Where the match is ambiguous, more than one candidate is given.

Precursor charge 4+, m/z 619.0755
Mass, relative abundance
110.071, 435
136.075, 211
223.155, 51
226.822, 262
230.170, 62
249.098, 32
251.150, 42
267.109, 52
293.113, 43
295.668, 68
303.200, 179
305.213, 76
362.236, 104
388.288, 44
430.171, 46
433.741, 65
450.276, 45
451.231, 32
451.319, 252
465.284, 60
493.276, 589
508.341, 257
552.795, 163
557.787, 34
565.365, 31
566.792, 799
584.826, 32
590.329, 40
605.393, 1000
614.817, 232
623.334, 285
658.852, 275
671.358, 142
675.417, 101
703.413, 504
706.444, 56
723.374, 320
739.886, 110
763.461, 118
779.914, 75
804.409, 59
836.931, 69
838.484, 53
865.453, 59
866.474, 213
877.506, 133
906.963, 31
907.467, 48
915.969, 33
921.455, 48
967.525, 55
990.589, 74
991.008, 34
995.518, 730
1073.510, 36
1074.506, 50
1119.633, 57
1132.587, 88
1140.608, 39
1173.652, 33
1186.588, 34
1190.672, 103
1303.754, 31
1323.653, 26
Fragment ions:
451.32  y1 +K(+304.21)
508.34  y2 +G
605.39  y3 +P
303.20  y3²⁺
706.44  y4 +T
763.46  y5 +G
877.51  y6 +N
990.59  y7 +L
614.82  y9²⁺ +AE(+37.96)
671.36  y10²⁺ +I
739.89  y11²⁺ +H
804.41  y12²⁺ +E
991.01  y15²⁺ +PLY
362.24  b1 +(+304.21)-G
493.28  b2 +M
590.33  b3 +P
703.41  b4 +L
866.47  b5 +Y
995.52  b6 +E
1132.59  b7 +H
566.79  b7²⁺
623.33  b8²⁺ +I
658.85  b9²⁺ +A
557.79  b7-H2O²⁺
465.28  a2
675.42  a4
838.48  a5
967.53  a6
223.16  internal HI-CO
249.10  internal EH-H2O
251.15  internal HI
267.11  internal EH
293.11  internal YE
430.17  internal YEH
451.23  internal EHIA
110.07  imm H
136.08  imm Y
305.21  intact tag
Suggested sequence: (+304.21)-GMPLYEHIAELNGTPGK(+304.21), carrying a potassium ion in place of a proton (+37.956 Da) at an undetermined site
Confidence: highly likely
Measured neutral mass: 2472.273 Da

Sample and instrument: Protein digestion was performed with trypsin. Tandem mass spectra were obtained on Orbitrap Fusion Lumos.